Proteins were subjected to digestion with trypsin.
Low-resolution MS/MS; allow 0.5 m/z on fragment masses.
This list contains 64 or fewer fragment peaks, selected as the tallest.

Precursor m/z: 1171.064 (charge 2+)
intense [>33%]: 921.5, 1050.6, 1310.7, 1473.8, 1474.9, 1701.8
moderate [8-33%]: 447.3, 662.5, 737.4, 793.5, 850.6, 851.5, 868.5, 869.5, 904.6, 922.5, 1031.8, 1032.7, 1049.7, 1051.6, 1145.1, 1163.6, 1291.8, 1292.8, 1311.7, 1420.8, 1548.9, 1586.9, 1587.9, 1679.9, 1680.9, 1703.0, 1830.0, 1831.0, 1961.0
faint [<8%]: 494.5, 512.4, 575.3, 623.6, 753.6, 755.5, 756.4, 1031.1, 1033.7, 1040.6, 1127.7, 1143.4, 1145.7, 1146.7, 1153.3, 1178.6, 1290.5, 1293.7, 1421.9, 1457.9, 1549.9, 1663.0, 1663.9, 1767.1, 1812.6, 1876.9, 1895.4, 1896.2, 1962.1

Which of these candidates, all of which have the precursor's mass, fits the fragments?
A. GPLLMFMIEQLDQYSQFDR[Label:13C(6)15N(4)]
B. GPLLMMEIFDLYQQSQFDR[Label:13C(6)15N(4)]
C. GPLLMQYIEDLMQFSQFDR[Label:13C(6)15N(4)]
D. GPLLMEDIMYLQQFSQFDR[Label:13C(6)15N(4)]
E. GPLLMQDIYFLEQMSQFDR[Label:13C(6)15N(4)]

E fits best. A count of matched b and y ions gives 10 for A, 10 for B, 11 for C, 15 for D and 26 for E.

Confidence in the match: 99%
Labelled peaks:
y3: 447.3
b5-H2O: 494.5
b5: 512.4
y4: 575.3
b6-NH3: 623.6
y5: 662.5
b7-H2O or y11++: 737.4
b7: 755.5
y6: 793.5
b8-H2O: 850.6
b8-NH3: 851.5
b8: 868.5
b8 13C: 869.5
y7: 921.5
y7 13C: 922.5
b9: 1031.8
y8: 1050.6
y8 13C: 1051.6
y9-H2O: 1145.7
y9-NH3: 1146.7
y9: 1163.6
b10: 1178.6
b11: 1291.8
b11 13C: 1292.8
y10: 1310.7
y10 13C: 1311.7
b12: 1420.8
b12 13C: 1421.9
y11: 1473.8
y11 13C: 1474.9
b13: 1548.9
b13 13C: 1549.9
y12: 1586.9
y12 13C: 1587.9
b14-NH3: 1663.0
b14: 1679.9
b14 13C: 1680.9
y13: 1701.8
y13 13C: 1703.0
b15: 1767.1
y14: 1830.0
y14 13C: 1831.0
b16-H2O: 1876.9
y15: 1961.0
y15 13C: 1962.1